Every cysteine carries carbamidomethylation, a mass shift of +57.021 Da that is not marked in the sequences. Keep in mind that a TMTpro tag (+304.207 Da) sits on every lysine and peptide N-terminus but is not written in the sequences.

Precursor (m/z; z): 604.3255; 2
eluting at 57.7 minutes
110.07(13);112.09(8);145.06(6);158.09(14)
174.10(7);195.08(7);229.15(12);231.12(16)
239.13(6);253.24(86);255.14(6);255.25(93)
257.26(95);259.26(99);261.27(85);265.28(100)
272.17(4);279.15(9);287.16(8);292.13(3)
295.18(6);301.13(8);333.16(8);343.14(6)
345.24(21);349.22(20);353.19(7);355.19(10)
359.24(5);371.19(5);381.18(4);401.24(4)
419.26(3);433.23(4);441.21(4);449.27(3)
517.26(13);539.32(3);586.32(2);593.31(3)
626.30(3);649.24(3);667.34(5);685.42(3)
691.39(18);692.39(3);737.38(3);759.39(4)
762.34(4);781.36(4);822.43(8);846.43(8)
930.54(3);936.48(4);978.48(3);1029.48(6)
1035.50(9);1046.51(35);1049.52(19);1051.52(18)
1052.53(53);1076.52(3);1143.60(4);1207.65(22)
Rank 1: GSIEMNPR 90%
PTMs: only the fixed ones
Theoretical neutral mass: 1206.6351 Da
Mass error: +1.1 ppm
Backbone bonds with an ion: 5 of 7
Fragment matches:
- 112.09: Imm-R-NH3
- 158.09: y1-NH3
- 255.14: y2-NH3
- 272.17: y2
- 371.19: y6-H2O²⁺
- 449.27: b2
- 517.26: y4
- 691.39: b4
- 759.39: y6
- 822.43: b5
- 846.43: y7
- 936.48: b6
- 1207.65: prec

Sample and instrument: Species: Cricetulus griseus. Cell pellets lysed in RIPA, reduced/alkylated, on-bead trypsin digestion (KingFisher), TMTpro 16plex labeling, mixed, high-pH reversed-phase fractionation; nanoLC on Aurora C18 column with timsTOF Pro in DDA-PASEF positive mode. Recorded for this sample: run type: fraction series; strain: CHO-K1 GS; material: cells; extract: tryptic peptides, high pH reversed-phase fraction; fraction: fraction 2. For digestion, trypsin was used. The spectra were recorded on timsTOF Pro.